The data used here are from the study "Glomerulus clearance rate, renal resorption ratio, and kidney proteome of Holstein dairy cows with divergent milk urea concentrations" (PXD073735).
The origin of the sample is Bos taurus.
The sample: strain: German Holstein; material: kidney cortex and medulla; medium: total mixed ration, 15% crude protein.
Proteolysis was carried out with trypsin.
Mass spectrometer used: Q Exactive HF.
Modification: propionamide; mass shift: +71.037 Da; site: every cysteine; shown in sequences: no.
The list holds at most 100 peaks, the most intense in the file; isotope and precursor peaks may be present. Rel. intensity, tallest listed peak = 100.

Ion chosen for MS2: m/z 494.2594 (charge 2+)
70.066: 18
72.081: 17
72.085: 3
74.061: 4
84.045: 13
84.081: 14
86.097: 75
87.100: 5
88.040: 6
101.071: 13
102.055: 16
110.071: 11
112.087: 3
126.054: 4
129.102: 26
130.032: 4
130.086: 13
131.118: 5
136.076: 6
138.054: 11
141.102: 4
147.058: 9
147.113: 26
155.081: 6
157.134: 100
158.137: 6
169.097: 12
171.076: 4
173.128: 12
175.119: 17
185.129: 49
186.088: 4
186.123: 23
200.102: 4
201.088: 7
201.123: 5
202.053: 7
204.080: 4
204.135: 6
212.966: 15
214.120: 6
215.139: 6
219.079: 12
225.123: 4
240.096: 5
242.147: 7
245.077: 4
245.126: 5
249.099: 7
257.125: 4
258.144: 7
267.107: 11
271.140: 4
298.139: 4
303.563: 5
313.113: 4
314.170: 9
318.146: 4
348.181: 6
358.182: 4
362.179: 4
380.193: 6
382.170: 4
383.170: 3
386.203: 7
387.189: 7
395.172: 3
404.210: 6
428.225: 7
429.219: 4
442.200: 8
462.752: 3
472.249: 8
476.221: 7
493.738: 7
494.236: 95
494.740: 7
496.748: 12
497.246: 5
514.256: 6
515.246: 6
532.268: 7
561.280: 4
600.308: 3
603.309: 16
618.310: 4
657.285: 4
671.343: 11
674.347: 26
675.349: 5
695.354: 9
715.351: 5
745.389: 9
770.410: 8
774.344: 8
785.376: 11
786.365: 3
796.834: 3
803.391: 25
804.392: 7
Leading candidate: ALEAAQQEK
Conf.: 99%
Other contenders: none close
PTMs: none | Monoisotopic mass: 986.5033 Da | Cleavages seen: 6 of 8 | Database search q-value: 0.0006 | From protein: TBC1 domain family member 2A (TBC1D2, A6QP29) | Residues the ladder does not order: A1-L2, Q7-E8
Fragment annotation: 84.045 E-H2O immonium, 84.081 K-NH3 immonium, 86.097 L/I immonium, 87.100 L/I immonium 13C, 101.071 Q immonium, 102.055 E immonium, 129.102 y1-H2O, 130.086 y1-NH3, 147.113 y1, 157.134 a2, 158.137 a2 13C, 185.129 b2, 200.102 AQ internal, 201.088 EA internal, 257.125 QQ internal, 258.144 y2-H2O, 271.140 AAQ internal, 314.170 b3, 386.203 y3-H2O, 387.189 y3-NH3, 404.210 y3, 514.256 y4-H2O, 515.246 y4-NH3, 532.268 y4, 603.309 y5, 674.347 y6, 675.349 y6 13C, 785.376 y7-H2O, 786.365 y7-NH3, 803.391 y7, 804.392 y7 13C